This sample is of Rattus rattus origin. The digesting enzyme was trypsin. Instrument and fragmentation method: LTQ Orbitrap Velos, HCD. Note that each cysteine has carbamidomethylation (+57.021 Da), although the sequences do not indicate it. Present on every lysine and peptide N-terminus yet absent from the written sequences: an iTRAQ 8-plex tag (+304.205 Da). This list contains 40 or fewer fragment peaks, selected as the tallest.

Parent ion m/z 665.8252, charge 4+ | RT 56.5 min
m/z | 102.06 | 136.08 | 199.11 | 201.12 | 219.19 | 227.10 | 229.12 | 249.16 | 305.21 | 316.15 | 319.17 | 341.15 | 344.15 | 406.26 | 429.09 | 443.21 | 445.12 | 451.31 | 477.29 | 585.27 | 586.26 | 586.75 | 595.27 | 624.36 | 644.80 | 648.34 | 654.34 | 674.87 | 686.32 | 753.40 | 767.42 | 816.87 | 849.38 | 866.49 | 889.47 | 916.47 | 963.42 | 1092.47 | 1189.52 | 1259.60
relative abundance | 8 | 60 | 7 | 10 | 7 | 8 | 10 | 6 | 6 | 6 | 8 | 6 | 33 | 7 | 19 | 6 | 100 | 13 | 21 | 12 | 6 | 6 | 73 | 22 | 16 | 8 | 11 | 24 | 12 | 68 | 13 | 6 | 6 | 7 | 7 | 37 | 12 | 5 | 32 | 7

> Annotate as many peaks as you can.
319.17: y3 +GSR; 585.27: y5 +HE; 686.32: y6 +T; 849.38: y7 +Y; 963.42: y8 +N; 1092.47: y9 +E; 1189.52: y10 +P; 595.27: y10 2+; 644.80: y11 2+ +V; 406.26: b1 +T; 477.29: b2 +A; 624.36: b3 +F; 753.40: b4 +E; 916.47: b5 +Y; 1259.60: b8 +LDD; 586.26: y10-H2O 2+; 586.75: y10-NH3 2+; 199.11: int(PE-CO); 201.12: int(LD-CO); 227.10: int(PE); 229.12: int(LD); 341.15: int(PEN); 344.15: int(LDD); 443.21: int(DDIV); 102.06: immonium E; 136.08: immonium Y; 305.21: tag ion

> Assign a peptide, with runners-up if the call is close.
  TAFEYLDDIVPENYTHEGSR, 99%

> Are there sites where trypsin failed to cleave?
Missed cleavages: none.